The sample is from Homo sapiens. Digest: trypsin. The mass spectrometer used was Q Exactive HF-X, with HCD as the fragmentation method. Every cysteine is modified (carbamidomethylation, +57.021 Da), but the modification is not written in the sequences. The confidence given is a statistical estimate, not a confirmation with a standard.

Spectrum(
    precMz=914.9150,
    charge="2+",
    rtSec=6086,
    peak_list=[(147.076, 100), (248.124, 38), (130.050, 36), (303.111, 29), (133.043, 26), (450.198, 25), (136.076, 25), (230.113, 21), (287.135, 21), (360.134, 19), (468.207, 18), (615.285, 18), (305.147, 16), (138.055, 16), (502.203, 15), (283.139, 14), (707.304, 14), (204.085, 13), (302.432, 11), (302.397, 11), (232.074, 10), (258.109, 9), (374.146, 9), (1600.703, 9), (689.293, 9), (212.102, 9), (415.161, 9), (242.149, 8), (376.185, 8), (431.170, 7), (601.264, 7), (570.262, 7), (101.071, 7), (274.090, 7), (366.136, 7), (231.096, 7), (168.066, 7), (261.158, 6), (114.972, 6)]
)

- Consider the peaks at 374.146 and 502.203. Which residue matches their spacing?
  Difference 128.057, in line with glutamine (Q) (residue mass 128.059).

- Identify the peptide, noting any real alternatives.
  AACAQLNDFLQEYGTQ, 99%

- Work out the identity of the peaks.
  101.071 immonium Q; 130.050 y1-NH3; 133.043 immonium C(cam); 136.076 immonium Y; 147.076 y1; 230.113 y2-H2O; 231.096 y2-NH3; 232.074 int(AC); 242.149 int(QL); 248.124 y2; 258.109 int(QE); 261.158 int(FL); 287.135 y3-H2O; 303.111 b3; 305.147 y3; 360.134 int(CAQ); 374.146 b4; 376.185 int(DFL); 431.170 int(ACAQ); 450.198 y4-H2O; 468.207 y4; 502.203 b5; 615.285 b6; 707.304 y6-H2O